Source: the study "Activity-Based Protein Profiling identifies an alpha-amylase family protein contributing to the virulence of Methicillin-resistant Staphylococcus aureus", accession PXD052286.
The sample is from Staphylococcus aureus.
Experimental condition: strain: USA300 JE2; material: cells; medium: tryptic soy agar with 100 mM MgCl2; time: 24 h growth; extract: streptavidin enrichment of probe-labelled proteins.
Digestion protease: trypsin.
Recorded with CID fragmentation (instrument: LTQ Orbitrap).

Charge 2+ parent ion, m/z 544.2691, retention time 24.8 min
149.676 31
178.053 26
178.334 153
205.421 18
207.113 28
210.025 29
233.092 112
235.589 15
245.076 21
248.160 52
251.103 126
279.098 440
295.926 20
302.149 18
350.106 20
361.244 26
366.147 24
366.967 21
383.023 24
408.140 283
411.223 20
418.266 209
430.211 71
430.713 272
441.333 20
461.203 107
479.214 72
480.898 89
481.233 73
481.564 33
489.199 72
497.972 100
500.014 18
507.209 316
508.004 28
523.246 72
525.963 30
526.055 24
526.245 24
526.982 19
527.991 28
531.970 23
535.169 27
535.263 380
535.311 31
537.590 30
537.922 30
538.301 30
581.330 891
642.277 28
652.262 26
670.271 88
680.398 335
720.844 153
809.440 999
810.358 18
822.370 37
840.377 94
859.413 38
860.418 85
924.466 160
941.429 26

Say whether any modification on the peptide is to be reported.
No, none to report.

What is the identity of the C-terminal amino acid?
K, that is, lysine.

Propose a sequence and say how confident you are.
YDEVYGLTK
Match confidence: 99%

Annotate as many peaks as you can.
  245.076 int(DE)
  248.160 y2
  251.103 a2
  279.098 b2
  361.244 y3
  408.140 b3
  418.266 y4
  479.214 a4
  489.199 b4-H2O
  507.209 b4
  535.263 precursor-H2O++
  581.330 y5
  642.277 a5
  652.262 b5-H2O
  670.271 b5
  680.398 y6
  809.440 y7
  822.370 b7-H2O
  840.377 b7
  924.466 y8
  941.429 b8